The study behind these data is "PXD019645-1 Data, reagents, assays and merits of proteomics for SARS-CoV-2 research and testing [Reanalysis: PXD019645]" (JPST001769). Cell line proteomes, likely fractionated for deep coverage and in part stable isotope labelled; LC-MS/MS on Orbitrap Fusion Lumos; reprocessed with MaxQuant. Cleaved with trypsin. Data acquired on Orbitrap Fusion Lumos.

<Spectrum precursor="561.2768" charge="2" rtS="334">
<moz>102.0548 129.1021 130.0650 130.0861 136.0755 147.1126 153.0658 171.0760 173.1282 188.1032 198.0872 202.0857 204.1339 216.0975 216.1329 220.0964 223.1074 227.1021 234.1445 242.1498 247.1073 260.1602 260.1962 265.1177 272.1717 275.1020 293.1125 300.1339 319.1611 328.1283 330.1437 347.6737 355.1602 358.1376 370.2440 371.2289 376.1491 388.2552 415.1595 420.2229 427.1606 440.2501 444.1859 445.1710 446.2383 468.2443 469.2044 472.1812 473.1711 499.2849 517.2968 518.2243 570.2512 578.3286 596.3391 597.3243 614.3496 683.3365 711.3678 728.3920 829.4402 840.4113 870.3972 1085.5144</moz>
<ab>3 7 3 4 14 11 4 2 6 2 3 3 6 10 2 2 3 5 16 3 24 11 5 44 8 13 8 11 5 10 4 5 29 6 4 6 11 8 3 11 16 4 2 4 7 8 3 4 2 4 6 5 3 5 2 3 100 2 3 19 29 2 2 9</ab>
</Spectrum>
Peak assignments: {"y5": 614.35, "a2": 265.12, "y7": 829.44, "internal PEQ": 355.16, "y6": 728.39, "immonium Y": 136.08, "b2-H2O": 275.10, "y1": 147.11, "b3-H2O": 376.15, "internal TN": 216.10, "internal PEQI": 468.24, "y3": 388.26, "b2": 293.11, "y1-H2O": 129.10, "y4": 517.30, "y3-NH3": 371.23, "y2": 260.20, "internal PE": 227.10, "y1-NH3": 130.09, "y3-H2O": 370.24, "y4-H2O": 499.28, "y6-NH3": 711.37, "internal TN-H2O": 198.09, "y5-NH3": 597.32, "internal QI": 242.15, "a1": 102.05, "internal NPEQ": 469.20, "y5-H2O": 596.34, "internal TN-CO": 188.10}
First choice: EYTNPEQIK, very strong, 99%
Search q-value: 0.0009; Residues the ladder does not order: E1-Y2